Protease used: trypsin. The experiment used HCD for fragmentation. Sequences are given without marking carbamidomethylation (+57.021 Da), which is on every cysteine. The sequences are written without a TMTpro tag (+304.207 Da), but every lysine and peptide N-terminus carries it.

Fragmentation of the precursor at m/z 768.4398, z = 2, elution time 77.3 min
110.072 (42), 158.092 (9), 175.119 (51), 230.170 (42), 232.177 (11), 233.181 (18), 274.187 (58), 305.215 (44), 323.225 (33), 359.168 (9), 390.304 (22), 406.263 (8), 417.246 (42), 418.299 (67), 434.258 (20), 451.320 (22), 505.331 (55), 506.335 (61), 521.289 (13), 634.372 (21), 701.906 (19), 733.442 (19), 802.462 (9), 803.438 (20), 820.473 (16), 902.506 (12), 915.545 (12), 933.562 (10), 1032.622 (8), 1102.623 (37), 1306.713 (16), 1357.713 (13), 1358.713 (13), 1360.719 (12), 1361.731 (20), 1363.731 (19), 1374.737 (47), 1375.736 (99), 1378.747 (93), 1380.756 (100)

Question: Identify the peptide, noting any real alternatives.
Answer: ESLVSLVQNSR
Posterior probability: 99%
Also possible: none

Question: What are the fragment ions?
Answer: 158.092 y1-NH3 | 175.119 y1 | 305.215 whole tag | 359.168 y3-NH3 | 406.263 a1 | 434.258 b1 | 521.289 b2 | 634.372 b3 | 733.442 b4 | 802.462 b5-H2O | 803.438 y7 | 820.473 b5 | 902.506 y8 | 915.545 b6-H2O | 933.562 b6 | 1032.622 b7 | 1102.623 y10